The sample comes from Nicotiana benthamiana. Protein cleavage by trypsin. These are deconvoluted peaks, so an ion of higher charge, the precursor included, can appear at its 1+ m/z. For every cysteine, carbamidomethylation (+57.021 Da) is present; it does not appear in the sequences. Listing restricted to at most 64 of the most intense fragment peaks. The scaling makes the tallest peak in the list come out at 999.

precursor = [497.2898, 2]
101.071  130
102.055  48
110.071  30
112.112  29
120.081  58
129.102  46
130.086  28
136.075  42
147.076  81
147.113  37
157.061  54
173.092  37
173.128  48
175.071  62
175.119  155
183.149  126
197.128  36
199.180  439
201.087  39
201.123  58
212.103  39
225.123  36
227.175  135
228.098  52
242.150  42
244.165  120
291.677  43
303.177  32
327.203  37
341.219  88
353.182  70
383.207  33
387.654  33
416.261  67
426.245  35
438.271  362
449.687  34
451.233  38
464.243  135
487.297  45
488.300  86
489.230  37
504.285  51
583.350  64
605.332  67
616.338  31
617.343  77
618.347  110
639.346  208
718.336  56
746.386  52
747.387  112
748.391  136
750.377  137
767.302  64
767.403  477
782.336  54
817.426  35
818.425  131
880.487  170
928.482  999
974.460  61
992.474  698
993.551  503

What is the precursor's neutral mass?
Result 992.565 Da; calc: (m/z − 1.00728) × 2.

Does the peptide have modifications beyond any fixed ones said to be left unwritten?
Modifications to report: none.

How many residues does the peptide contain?
Length: 9 residues.

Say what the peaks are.
147.113 y1 +K; 244.165 y2 +P; 341.219 y3 +P; 438.271 y4 +P; 639.346 y6 +SN; 767.403 y7 +Q; 880.487 y8 +L; 227.175 b2 +IL; 129.102 y1-18; 130.086 y1-17; 750.377 y7-17; 199.180 a2; 101.071 Q immonium

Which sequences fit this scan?
#1 ILQSNPPPK | firm